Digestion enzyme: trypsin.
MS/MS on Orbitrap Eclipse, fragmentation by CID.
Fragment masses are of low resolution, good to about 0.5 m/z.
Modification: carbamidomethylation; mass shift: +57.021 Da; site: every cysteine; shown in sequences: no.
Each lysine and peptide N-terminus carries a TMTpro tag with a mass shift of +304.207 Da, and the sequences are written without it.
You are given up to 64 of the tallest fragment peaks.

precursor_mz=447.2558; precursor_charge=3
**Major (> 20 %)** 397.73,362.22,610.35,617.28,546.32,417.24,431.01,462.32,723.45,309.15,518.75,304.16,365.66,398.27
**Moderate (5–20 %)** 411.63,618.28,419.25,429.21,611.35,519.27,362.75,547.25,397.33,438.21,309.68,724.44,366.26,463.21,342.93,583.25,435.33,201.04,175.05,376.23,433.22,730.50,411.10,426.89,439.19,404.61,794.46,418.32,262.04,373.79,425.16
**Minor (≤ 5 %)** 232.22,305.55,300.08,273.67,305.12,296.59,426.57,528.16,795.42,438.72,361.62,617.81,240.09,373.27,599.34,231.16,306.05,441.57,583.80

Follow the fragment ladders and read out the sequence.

The uncharged mass of the precursor at m/z 447.2558 (3+) is 1338.746 Da.

The y series is read from the C-terminus and starts from water plus a proton (19.018):
y1 175.05: +156.03 = R
y2 304.16: +129.11 = E
y3 417.24: +113.08 = L/I
y4 546.32: +129.08 = E
y5 617.28: +70.96 = A
y6 730.50: +113.22 = L/I
Intact peptide (MH+) less the final y ion: 609.25 = an unassigned stretch

b ions: N-terminus first, starting mass one proton (1.007):
b? 610.35: +609.34 = an unassigned stretch
b? 723.45: +113.10 = L/I
b? 794.46: +71.01 = A

The steps fix [609.34]LAELER, where a mass stands for residues that they leave open. L = Leu or Ile.

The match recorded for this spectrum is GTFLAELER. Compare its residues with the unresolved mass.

609.34: [TMTpro]-GTF, 609.345 by calculation
Total: 1338.747 Da calculated, 1338.746 Da from the precursor.

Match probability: 99%
Fragment assignments: y1 175.05, y4 2+ 273.67, y2 304.16, y5 2+ 309.15, b1 or b4 2+ 362.22, y6 2+ 365.66, b5 2+ 397.73, y3 417.24, y3 13C 418.32, a2 435.33, b6 2+ 462.32, b7 2+ 518.75, y4 546.32, y4 13C 547.25, y5-H2O 599.34, b3 610.35, b3 13C 611.35, y5 617.28, b4 723.45, b4 13C 724.44, y6 730.50, b5 794.46